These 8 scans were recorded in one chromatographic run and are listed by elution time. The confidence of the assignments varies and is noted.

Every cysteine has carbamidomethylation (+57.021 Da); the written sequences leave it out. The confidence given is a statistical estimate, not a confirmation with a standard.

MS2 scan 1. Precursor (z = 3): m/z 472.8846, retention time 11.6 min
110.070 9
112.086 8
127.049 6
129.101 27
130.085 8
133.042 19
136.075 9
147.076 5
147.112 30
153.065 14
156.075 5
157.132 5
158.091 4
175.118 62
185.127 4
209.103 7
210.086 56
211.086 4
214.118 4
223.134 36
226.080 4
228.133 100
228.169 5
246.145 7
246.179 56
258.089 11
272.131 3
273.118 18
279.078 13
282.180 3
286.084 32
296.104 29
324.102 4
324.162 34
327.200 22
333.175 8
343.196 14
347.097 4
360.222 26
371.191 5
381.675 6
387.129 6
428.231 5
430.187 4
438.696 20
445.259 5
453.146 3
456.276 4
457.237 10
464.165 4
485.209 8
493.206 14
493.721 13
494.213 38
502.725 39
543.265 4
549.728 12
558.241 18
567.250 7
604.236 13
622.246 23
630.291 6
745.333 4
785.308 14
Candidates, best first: unidentified
Some peaks fit a peptide that may have been co-isolated: CYECGEK (2+), giving y1 at 147.112, b2 at 324.102, y3 at 333.175, b3 at 453.146, y4 at 493.206, y5 at 622.246, y6 at 785.308

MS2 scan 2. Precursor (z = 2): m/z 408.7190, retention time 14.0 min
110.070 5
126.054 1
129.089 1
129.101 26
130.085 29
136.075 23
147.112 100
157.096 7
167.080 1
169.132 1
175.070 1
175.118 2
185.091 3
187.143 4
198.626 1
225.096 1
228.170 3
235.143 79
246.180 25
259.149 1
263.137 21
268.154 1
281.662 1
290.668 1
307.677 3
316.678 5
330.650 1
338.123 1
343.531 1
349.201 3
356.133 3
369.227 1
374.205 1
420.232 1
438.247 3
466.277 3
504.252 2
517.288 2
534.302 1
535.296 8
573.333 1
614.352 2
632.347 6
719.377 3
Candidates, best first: none found

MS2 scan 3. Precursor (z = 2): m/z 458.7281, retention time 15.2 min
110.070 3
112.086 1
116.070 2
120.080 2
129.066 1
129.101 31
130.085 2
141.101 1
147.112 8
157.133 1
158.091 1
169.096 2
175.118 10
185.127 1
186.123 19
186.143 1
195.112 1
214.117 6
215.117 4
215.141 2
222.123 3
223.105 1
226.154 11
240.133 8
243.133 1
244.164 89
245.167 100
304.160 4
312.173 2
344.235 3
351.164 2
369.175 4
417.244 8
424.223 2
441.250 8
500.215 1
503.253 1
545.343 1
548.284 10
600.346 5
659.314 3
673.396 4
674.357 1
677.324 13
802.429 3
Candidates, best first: none found

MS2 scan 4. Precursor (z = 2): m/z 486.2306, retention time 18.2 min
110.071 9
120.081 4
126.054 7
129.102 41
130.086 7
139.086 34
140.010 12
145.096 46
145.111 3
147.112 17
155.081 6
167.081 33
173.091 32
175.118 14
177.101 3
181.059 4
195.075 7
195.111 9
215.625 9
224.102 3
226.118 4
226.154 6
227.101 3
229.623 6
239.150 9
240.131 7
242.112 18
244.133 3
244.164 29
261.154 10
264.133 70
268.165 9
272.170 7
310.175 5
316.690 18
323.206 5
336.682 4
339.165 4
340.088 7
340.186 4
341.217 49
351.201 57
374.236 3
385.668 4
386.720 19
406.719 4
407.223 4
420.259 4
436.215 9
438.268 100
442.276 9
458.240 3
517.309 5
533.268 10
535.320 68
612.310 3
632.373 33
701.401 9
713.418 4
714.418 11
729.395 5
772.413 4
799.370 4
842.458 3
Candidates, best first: no reliable match

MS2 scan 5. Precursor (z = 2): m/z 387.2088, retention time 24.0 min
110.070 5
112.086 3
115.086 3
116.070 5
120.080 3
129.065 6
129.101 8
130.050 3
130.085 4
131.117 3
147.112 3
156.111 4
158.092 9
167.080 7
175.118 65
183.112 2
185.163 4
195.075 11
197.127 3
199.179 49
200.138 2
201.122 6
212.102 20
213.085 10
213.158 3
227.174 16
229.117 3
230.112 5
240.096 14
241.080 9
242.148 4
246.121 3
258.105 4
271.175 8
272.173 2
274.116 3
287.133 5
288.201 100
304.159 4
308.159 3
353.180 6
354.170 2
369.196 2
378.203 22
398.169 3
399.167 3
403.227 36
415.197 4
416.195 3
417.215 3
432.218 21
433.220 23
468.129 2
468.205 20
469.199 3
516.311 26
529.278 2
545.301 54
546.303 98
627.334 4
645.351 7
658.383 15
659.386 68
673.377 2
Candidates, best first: unassigned

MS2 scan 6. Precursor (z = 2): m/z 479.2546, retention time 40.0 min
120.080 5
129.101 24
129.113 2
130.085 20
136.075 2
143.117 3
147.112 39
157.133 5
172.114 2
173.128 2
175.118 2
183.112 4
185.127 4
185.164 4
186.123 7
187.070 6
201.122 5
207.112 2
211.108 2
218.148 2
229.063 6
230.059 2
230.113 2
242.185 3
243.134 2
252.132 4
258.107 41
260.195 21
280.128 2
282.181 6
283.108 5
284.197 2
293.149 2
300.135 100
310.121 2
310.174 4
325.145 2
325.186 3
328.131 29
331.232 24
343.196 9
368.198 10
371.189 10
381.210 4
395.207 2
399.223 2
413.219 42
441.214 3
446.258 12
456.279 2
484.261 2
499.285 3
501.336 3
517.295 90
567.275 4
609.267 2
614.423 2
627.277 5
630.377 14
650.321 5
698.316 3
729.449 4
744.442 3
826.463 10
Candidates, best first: unknown

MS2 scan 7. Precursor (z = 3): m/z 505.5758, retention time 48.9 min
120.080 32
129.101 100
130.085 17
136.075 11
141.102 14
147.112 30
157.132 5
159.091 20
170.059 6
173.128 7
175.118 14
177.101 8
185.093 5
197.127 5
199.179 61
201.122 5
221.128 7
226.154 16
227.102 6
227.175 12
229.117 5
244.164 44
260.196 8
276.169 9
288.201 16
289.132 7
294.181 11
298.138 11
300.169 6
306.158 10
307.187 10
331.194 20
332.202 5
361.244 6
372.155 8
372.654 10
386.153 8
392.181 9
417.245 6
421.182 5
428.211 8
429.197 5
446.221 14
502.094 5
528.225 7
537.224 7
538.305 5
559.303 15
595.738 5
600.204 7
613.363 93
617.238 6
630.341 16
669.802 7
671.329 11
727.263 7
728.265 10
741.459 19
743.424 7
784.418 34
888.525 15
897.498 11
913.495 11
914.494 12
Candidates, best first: not identified

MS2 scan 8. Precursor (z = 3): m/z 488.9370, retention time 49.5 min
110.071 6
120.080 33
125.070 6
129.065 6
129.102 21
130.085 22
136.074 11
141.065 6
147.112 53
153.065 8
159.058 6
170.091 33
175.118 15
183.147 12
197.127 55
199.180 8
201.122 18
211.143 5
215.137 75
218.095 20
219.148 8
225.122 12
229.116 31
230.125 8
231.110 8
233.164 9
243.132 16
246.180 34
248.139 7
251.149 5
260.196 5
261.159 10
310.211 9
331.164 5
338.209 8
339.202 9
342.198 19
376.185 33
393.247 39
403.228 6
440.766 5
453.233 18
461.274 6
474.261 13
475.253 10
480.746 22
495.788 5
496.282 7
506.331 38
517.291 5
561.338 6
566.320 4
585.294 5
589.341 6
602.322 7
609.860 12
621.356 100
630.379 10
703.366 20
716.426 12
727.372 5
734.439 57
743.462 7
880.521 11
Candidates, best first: unassigned

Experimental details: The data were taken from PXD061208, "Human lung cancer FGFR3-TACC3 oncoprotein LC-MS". The sample was taken from Homo sapiens. The study looks for interaction partners that may mediate oncogenesis driven by the FGFR3-TACC3 fusion in lung cancer. FLAG immunoprecipitates from A549 cells expressing FGFR3 or one of two FGFR3-TACC3 fusion variants (FTS, FTL) were analysed by label-free quantitative proteomics. The sample: strain: A549; material: cell lysate immunoprecipitate; extract: anti-FLAG immunoprecipitation. Digestion enzyme: trypsin. Instrument: Orbitrap Exploris 480, HCD.